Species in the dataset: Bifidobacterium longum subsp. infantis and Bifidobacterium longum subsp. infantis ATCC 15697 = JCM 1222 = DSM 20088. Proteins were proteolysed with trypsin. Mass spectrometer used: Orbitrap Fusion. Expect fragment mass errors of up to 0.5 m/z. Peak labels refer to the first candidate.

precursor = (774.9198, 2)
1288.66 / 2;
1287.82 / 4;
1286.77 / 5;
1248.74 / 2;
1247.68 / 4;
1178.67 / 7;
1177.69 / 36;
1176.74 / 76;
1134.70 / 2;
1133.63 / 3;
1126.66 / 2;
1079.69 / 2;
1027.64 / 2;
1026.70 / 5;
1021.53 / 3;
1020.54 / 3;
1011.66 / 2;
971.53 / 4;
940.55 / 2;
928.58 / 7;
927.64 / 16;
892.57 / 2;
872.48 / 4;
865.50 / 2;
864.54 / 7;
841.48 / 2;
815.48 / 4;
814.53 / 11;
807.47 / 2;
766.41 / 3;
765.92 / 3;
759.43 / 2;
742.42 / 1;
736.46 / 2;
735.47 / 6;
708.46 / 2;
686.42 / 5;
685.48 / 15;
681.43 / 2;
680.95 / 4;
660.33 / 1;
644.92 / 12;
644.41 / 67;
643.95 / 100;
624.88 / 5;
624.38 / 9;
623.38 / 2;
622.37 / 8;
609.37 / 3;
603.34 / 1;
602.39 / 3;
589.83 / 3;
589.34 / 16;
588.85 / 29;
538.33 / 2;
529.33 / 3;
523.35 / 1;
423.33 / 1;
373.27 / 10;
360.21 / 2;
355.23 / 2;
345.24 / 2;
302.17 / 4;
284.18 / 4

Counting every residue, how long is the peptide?
Number of residues: 15.

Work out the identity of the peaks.
b3-H2O 284.18 | b3 302.17 | a4 345.24 | b4 373.27 | y3 423.33 | y4 538.33 | y11++ 588.85 | y5 609.37 | y12++ 624.38 | y13++ 680.95 | y6 708.46 | b8 742.42 | parent-H2O++ 765.92 | y7 807.47 | b9 841.48 | b10 940.55 | b11 1011.66 | y10 1079.69 | b12 1126.66 | y11 1176.74 | y11 isotope 1177.69 | y12 1247.68 | y12 isotope 1248.74

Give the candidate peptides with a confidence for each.
1. TSLAPGSQVVADYLK (almost certain, 99%)

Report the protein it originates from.
Aconitate hydratase (Blon_0932, B7GQF2, Bifidobacterium longum), residues 466 to 480.